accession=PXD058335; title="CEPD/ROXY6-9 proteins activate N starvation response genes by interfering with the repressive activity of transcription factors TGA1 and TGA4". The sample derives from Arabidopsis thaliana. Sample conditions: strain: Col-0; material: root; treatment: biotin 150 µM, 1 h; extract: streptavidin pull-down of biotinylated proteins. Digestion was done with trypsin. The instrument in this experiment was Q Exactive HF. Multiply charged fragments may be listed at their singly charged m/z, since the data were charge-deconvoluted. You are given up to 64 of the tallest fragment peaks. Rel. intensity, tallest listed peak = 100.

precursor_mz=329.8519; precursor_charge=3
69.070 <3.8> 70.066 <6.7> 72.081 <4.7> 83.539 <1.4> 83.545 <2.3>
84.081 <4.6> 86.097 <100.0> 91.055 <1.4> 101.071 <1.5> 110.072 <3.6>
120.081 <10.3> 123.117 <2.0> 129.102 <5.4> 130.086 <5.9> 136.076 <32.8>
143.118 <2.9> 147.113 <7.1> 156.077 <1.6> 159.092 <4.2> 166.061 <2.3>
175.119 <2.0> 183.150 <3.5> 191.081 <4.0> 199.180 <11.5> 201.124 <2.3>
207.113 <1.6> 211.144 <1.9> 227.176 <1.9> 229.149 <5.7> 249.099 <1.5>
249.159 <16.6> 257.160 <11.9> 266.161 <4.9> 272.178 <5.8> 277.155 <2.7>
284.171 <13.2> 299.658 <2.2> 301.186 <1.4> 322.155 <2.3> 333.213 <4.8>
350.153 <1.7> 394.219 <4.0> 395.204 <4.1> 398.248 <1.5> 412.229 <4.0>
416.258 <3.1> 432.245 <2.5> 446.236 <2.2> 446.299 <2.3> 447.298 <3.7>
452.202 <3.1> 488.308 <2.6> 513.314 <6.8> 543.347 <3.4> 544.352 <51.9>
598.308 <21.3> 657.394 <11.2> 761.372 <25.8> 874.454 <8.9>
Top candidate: ILYWQHK
Conf.: firm, 99%
Runners-up: n/a
Modifications: none
Elemental formula: C49H70N12O10
Calculated monoisotopic mass: 986.5338 Da
Precursor mass error: +0.1 ppm
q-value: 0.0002
Stretches of unproven order: none
Annotated peaks:
84.081	immonium K-NH3
86.097	immonium L/I
101.071	immonium Q
110.072	immonium H
129.102	y1-H2O
130.086	y1-NH3
136.076	immonium Y
147.113	y1
159.092	immonium W
199.180	a2
227.176	b2
249.159	int. LY-CO
266.161	y2-H2O
277.155	int. LY
284.171	y2
299.658	y4(2+)
322.155	int. YW-CO
350.153	int. YW
394.219	y3-H2O
395.204	y3-NH3
412.229	y3
452.202	int. WQH
598.308	y4
761.372	y5
874.454	y6